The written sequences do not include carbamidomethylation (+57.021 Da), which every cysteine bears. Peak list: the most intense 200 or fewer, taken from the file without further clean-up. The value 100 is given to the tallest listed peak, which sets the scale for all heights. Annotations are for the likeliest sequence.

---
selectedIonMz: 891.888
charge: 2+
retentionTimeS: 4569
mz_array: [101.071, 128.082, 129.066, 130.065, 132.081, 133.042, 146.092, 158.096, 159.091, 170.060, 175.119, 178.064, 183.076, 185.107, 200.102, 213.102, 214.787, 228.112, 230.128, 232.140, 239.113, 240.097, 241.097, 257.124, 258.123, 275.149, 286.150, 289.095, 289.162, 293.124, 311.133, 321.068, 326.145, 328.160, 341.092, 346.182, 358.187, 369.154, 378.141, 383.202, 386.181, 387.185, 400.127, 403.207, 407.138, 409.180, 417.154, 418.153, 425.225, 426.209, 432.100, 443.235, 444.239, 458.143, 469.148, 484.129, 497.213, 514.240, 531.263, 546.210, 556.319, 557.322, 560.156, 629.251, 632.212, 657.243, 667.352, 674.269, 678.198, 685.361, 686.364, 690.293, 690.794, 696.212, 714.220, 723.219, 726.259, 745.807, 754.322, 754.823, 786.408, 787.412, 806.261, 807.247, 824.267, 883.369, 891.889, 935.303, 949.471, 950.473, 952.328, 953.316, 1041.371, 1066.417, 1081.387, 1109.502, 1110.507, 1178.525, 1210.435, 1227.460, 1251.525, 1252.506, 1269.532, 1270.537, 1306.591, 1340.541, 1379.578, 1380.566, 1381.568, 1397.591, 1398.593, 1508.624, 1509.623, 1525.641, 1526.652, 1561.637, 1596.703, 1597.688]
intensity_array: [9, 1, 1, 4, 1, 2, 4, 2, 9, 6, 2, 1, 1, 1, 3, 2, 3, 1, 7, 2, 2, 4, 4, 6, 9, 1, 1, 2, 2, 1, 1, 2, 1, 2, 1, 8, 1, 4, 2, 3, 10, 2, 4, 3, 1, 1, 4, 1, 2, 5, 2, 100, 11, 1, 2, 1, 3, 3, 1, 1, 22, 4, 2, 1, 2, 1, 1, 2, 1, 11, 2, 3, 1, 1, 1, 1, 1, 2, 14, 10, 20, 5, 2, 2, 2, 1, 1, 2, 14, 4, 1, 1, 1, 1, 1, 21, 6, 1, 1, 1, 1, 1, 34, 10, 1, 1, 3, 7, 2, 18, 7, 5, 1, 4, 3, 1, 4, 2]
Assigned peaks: y1 = 175.119, y2 = 232.140, y3 = 289.162, y4 = 346.182, y5 = 443.235, y6 = 556.319, y7 = 685.361, y8 = 786.408, y9 = 949.471, y10 = 1109.502, y11 = 1269.532, y12 = 1397.591, y13 = 1525.641, b2 = 258.123, b3 = 386.181, b4 = 514.240, b5 = 674.269, b9 = 1227.460, b10 = 1340.541, y5-NH3 = 426.209, y7-H2O = 667.352, y11-H2O = 1251.525, y11-NH3 = 1252.506, y12-H2O = 1379.578, y12-NH3 = 1380.566, y12-H2O(2+) = 690.293, y13-NH3 = 1508.624, y13-H2O(2+) = 754.322, b3-NH3 = 369.154, b4-NH3 = 497.213, b5-NH3 = 657.243, b8-NH3 = 1081.387, b9-NH3 = 1210.435, a2 = 230.128, a3 = 358.187, precursor-NH3(2+) = 883.369, precursor(2+) = 891.889, internal AQ = 200.102, internal QQ = 257.124, internal QC = 289.095, internal CC = 321.068, internal AQQ = 328.160, internal QQC = 417.154, internal CCY = 484.129, immonium Q = 101.071, immonium C(cam) = 133.042, immonium W = 159.091, b3+i = 387.185, internal QQC+i = 418.153, y5+i = 444.239, y6+i = 557.322, y7+i = 686.364, y12-H2O(2+)+i = 690.794, y13-H2O(2+)+i = 754.823, y8+i = 787.412, y9+i = 950.473, y10+i = 1110.507, y11+i = 1270.537, y12-NH3+i = 1381.568, y12+i = 1398.593, y13-NH3+i = 1509.623, y13+i = 1526.652
Peptide call: WAQQCCYTEIPGGGR
Est. probability: 0.99
Modifications: only the fixed ones | Elemental formula: C75H111N23O24S2 | Monoisotopic mass: 1781.7614 Da | Explained intensity: 84% | Backbone bonds with an ion: 13 of 14 | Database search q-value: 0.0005 | Observed mass: 1781.761 Da

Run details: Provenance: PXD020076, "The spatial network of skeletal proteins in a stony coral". Sample species: Stylophora pistillata. Digestion enzyme: trypsin. The measurements were made on Q Exactive HF.